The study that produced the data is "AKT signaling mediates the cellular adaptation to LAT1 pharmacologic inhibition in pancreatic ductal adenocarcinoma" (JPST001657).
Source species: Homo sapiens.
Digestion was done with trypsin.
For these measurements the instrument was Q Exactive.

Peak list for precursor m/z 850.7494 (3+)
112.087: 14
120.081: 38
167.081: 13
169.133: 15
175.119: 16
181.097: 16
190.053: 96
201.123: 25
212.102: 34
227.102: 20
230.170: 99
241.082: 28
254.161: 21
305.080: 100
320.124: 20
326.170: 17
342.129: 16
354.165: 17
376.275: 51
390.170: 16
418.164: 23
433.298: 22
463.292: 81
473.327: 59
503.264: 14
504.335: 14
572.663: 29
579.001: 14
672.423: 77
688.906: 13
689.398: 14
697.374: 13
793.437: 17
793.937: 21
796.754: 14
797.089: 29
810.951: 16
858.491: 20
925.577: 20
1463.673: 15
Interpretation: [+42.0106]-M[+15.9949]DLFGDLPEPERS[+79.9663]PRPAAGK[+229.1629] (0.99)
Elemental formula: C105[13C]4H174N28[15N]O37PS
Monoisotopic mass: 2549.2188 Da
Matched intensity: 67%
Cleavages seen: 8 of 19
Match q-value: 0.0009
From protein: Integrin-linked kinase-associated serine/threonine phosphatase 2C (ILKAP, Q9H0C8)
Taxon: Homo sapiens
Observed mass: 2549.226 Da
Fragment assignments:
* 112.087 = imm. R-NH3
* 120.081 = imm. F
* 190.053 = b1
* 227.102 = int(PE)
* 230.170 = whole tag
* 241.082 = b2-CH4SO
* 254.161 = int(PR)
* 305.080 = b2
* 320.124 = int(FGD)
* 326.170 = int(DLP)
* 354.165 = b3-CH4SO
* 376.275 = y1
* 390.170 = a3
* 418.164 = b3
* 433.298 = y2
* 463.292 = y7++
* 504.335 = y3
* 672.423 = y5
* 688.906 = y11-H3PO4++
* 858.491 = y14-H3PO4++
* 925.577 = y7